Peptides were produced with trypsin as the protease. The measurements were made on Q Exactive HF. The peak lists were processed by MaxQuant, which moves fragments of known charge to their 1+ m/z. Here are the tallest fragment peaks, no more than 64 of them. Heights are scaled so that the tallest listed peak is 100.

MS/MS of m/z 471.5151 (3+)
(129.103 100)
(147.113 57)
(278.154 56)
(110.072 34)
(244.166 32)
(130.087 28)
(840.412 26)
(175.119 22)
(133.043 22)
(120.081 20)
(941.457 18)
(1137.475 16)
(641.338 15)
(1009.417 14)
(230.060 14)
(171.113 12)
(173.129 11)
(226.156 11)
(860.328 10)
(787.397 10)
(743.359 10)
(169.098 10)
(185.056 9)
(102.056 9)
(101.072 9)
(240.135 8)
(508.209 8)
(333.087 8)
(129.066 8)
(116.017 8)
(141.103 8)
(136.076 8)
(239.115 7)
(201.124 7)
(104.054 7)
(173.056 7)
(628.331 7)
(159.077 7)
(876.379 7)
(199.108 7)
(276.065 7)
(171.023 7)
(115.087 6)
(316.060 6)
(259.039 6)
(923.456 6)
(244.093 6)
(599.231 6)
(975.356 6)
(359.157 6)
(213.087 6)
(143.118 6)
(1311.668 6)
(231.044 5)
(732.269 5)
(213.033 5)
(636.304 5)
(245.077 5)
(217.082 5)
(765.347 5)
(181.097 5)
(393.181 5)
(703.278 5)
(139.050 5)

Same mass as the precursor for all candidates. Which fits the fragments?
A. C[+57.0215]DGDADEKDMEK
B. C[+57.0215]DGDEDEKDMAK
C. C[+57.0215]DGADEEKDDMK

Final answer: C, C[+57.0215]DGADEEKDDMK.

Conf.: 0.99
Annotation: immonium E = 102.056, immonium M = 104.054, y1-H2O = 129.103, y1-NH3 = 130.087, a1 = 133.043, y1 = 147.113, internal DGA = 244.093, b2 = 276.065, y2 = 278.154, b3 = 333.087, internal KDD = 359.157, y3 = 393.181, y4 = 508.209, y5 = 636.304, y6 = 765.347, y7-H2O = 876.379, y8 = 1009.417, y10 = 1137.475